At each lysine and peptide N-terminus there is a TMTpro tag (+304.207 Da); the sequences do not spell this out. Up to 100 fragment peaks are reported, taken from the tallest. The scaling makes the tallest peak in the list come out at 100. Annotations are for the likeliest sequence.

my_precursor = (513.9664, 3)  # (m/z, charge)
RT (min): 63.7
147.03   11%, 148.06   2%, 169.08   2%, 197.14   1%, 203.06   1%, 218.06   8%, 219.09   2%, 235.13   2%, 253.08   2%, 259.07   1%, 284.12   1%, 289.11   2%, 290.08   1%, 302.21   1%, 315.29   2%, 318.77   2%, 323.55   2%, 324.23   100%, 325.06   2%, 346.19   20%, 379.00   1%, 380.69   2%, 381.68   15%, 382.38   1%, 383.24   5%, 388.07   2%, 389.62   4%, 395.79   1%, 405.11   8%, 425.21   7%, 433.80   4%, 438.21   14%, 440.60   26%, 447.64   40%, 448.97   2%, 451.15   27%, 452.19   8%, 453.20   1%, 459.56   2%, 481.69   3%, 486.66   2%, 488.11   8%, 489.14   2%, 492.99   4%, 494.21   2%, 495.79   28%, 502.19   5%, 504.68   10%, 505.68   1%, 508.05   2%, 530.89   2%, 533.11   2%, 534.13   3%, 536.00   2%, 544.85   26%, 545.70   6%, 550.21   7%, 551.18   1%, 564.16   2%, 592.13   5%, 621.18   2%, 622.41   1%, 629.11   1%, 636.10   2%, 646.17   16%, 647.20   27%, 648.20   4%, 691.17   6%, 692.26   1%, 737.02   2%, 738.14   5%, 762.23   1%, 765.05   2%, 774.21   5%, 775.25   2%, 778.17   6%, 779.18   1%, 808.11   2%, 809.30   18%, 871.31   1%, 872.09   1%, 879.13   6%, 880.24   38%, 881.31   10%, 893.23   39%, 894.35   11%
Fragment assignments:
| m/z | ion |
|---|---|
| 451.15 | y1 |
| 550.21 | y2 |
| 647.20 | y3 |
| 324.23 | y3^2 |
| 381.68 | y4^2 |
| 425.21 | y5^2 |
| 592.13 | b3 |
| 691.17 | b4 |
| 346.19 | b4^2 |
| 778.17 | b5 |
| 389.62 | b5^2 |
| 893.23 | b6 |
| 447.64 | b6^2 |
| 495.79 | b7^2 |
| 438.21 | b6-H2O^2 |
| 452.19 | y1 isotope |
| 551.18 | y2 isotope |
| 648.20 | y3 isotope |
| 692.26 | b4 isotope |
| 779.18 | b5 isotope |
| 894.35 | b6 isotope |
Interpretation: TGEVSDPVK
Match probability: 99%
Modifications: only the fixed ones
Molecular formula: C55[13C]14H116N12[15N]4O22
Monoisotopic mass: 1538.8801 Da
Mass error: -1.8 ppm
Share of listed intensity explained: 55%
Cleavages seen: 6 of 8
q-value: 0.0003
Measured neutral mass: 1538.877 Da
Order taken from the database: T1-E3

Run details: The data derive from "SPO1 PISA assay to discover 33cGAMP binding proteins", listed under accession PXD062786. The analysed material came from Bacillus phage SPO1. enzyme=trypsin. Measured on Orbitrap Eclipse (CID). Expect fragment mass errors of up to 0.5 m/z.